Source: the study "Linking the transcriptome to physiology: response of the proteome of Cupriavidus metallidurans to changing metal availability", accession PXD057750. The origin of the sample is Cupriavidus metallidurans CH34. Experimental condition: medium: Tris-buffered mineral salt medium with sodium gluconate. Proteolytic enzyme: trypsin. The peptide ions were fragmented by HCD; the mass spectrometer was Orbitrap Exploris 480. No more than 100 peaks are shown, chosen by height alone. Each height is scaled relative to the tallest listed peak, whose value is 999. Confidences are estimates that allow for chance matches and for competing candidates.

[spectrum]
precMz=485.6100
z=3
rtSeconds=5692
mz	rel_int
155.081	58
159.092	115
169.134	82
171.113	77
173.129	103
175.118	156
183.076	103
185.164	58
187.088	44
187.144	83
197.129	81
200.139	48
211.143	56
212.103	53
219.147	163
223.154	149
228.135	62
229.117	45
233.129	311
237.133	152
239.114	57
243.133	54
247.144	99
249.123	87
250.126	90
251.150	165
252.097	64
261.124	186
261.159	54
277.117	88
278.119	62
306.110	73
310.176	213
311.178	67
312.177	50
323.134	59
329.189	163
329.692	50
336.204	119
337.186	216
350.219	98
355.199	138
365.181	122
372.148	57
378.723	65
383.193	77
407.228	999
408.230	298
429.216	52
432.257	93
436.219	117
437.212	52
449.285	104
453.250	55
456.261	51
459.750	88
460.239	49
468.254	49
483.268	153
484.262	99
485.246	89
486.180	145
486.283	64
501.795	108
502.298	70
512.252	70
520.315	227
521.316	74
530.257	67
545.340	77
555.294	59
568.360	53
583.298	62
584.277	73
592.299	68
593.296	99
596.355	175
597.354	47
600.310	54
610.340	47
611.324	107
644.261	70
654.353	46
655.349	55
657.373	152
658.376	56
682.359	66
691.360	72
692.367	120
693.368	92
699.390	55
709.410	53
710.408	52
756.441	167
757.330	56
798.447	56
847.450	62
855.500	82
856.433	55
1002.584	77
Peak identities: 310.176 [y2], 407.228 [y3], 520.315 [y4], 657.373 [y5], 329.189 [y5^2], 756.441 [y6], 378.723 [y6^2], 855.500 [y7], 1002.584 [y8], 501.795 [y8^2], 453.250 [b5], 600.310 [b6], 699.390 [b7], 798.447 [b8], 468.254 [b9^2], 183.076 [b2-17], 323.134 [b4-17], 436.219 [b5-17], 583.298 [b6-17], 682.359 [b7-17], 459.750 [b9-17^2], 336.204 [internal VVH], 350.219 [internal VHI], 449.285 [internal VVHI], 483.268 [internal FVVH], 311.178 [y2+i], 329.692 [y5^2+i], 408.230 [y3+i], 502.298 [y8^2+i], 521.316 [y4+i], 658.376 [y5+i]
Best candidate: AQT[Dehydrated]GIFVVHIPYK (85%); anything else (15%)
Mods: dehydration on T3
Chemical formula: C71H107N17O16
Precursor error: +0.0 ppm
Matched intensity: 41%
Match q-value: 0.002
Taxon: Cupriavidus metallidurans